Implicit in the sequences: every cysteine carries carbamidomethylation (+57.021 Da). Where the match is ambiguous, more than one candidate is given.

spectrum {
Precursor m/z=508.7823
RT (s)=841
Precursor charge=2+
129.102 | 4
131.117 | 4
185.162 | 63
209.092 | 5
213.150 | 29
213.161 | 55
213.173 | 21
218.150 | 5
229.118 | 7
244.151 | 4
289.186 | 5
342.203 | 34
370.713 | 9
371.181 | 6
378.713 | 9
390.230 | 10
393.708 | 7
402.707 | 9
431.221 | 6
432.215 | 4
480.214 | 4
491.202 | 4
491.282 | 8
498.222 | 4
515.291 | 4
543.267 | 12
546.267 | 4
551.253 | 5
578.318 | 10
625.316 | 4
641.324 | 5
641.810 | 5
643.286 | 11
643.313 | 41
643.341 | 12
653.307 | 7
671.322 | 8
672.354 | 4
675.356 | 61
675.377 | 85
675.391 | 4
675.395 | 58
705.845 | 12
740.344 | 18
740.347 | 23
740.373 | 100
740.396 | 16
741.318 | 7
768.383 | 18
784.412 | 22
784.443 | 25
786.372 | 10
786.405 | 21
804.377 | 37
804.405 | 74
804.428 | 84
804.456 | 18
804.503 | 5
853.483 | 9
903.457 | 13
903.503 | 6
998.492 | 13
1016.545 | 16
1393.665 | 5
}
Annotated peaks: 218.150 -> y2 +AK | 289.186 -> y3 +A | 390.230 -> y4 +T | 491.282 -> y5 +T | 578.318 -> y6 +S | 675.377 -> y7 +P | 804.405 -> y8 +E | 402.707 -> y8^2 | 213.161 -> b2 +LV | 342.203 -> b3 +E | 129.102 -> y1-H2O | 786.405 -> y8-H2O | 393.708 -> y8-H2O^2 | 185.162 -> a2
Possible peptides:
1) LVEPSTTAAK (confident)
Intensity explained: 32%
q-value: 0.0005
Precursor neutral mass: 1015.550 Da

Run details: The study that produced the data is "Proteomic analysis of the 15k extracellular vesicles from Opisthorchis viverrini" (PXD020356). Sample from Opisthorchis viverrini. The study characterises the proteome of the larger extracellular vesicles (microvesicles pelleting at 15,000 g) released by the liver fluke Opisthorchis viverrini. Vesicles were split into surface-exposed peptides, luminal cargo and membrane-associated proteins, and each fraction was analysed by LC-MS/MS. 15k EVs trypsin-shaved for surface peptides; sonicated to release cargo; pellet solubilised in Triton X-100/SDS for membrane proteins; SDS-PAGE in-gel digestion; Zip-Tip desalting; nanoLC C18 3-40% acetonitrile gradient; TripleTOF 6600 positive-mode IDA. Experimental condition: material: extracellular vesicles pelleting at 15,000 g (microvesicles); extract: EV cargo (luminal) proteins. Peptides were generated by digestion with trypsin. The mass spectrometer was TripleTOF 6600.